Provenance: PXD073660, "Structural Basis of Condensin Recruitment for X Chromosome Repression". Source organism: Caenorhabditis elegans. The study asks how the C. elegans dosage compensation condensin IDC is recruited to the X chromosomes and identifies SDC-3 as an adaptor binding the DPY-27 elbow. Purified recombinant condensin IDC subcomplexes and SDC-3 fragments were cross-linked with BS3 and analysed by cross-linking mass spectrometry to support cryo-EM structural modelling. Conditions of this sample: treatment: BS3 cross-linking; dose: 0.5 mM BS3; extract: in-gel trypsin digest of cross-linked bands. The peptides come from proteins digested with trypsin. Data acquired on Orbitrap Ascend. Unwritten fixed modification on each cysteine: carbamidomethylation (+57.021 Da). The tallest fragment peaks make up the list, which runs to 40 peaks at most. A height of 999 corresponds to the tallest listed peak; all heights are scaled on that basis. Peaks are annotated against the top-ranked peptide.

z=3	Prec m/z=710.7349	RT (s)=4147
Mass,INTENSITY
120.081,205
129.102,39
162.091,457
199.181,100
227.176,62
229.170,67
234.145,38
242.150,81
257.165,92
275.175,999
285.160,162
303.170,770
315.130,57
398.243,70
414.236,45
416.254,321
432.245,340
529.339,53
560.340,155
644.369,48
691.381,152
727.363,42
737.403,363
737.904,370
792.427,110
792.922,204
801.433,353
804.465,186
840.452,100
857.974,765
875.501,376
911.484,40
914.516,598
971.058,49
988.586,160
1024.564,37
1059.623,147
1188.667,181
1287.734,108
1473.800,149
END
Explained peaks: 234.145 y2 +SK; 432.245 y4 +PT; 560.340 y5 +K; 691.381 y6 +M; 804.465 y7 +L; 875.501 y8 +A; 988.586 y9 +I; 1059.623 y10 +A; 1188.667 y11 +E; 1287.734 y12 +V; 644.369 y12++; 1473.800 y14 +GE; 737.403 y14++; 801.433 y15++ +Q; 857.974 y16++ +L; 914.516 y17++ +I; 971.058 y18++ +L; 303.170 b2 +(+42.01)-FL; 416.254 b3 +I; 529.339 b4 +L; 129.102 y1-H2O; 414.236 y4-H2O; 792.427 y15-H2O++; 792.922 y15-NH3++; 285.160 b2-H2O; 398.243 b3-H2O; 162.091 a1; 275.175 a2; 199.181 int LI-CO; 227.176 int LI; 242.150 int LQ; 315.130 int QGE; 120.081 Imm-F; 737.904 y14++ 13C
Plausible peptides:
* (+42.01)-FLILQGEVEAIALMKPTSK 65%
* other 35%
Neutral mass: 2129.183 Da